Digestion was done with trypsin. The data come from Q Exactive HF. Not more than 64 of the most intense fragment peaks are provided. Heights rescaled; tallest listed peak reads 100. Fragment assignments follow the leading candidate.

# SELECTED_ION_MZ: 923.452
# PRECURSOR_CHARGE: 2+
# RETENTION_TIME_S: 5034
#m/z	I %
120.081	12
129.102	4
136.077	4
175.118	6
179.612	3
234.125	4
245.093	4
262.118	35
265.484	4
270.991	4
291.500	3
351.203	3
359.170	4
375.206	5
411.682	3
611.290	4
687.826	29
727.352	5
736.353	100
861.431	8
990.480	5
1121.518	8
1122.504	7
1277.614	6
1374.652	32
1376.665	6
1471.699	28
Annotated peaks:
- y1, 175.12
- y7, 861.43
- y8, 990.48
- y9, 1121.52
- y11, 1277.61
- y12, 1374.65
- y12++, 687.83
- y13, 1471.70
- y13++, 736.35
- b2, 262.12
- b3, 375.21
- y13-H2O++, 727.35
- b2-NH3, 245.09
- a2, 234.13
- int PPGV, 351.20
- int PPGVME, 611.29
- immonium F, 120.08
Possible identities:
1. FNLPPGVMEHFETATR, probability 0.99
Molecular formula: C83H124N22O24S
Intensity explained: 88%